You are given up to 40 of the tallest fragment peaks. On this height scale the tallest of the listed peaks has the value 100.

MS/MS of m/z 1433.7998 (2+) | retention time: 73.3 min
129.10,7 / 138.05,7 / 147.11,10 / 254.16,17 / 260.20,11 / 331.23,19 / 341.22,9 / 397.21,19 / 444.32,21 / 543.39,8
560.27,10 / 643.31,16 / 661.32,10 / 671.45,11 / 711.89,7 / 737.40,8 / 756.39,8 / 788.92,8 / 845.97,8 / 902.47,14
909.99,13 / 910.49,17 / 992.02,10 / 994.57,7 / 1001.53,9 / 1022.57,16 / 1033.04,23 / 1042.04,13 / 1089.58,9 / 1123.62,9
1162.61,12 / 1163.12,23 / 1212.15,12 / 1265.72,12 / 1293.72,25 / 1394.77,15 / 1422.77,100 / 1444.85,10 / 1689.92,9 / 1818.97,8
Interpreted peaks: 147.11: y1 +K, 260.20: y2 +L, 331.23: y3 +A, 444.32: y4 +I, 543.39: y5 +V, 671.45: y6 +Q, 1444.85: y13, 254.16: b2 +PR, 737.40: b7, 1022.57: b10 +ATI, 1123.62: b11 +T, 1293.72: b13 +GL, 1422.77: b14 +E, 711.89: b14^2, 788.92: b16^2 +PG, 1689.92: b17 +I, 1818.97: b18 +E, 909.99: b18^2, 1042.04: b20^2 +YT, 1162.61: b22^2 +IQ, 1212.15: b23^2 +V, 129.10: y1-18, 1033.04: b20-18^2, 1089.58: b21-18^2, 994.57: a10, 1265.72: a13, 1394.77: a14, 341.22: IQV internal, 397.21: GLEP internal, 560.27: PGIEY internal, 661.32: PGIEYT internal, 910.49: b18^2 iso1, 1163.12: b22^2 iso1
Proposed sequence: PRPGVTEATITGLEPGIEYTIQVIALK [99%]
Modifications: none
Formula: C130H216N32O40
Calculated mass: 2865.5852 Da
Backbone bonds with an ion: 16 of 26
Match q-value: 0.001
Taxon: Zalophus californianus
Order taken from the database: P1-R2, P3-E7, A8-I10, G12-L13, P15-G16, Y19-T20

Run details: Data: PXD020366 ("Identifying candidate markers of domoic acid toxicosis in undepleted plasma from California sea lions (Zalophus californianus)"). This sample is of Zalophus californianus origin. The sample: material: plasma, undepleted. The enzyme used for digestion was trypsin. Measured on Orbitrap Fusion Lumos.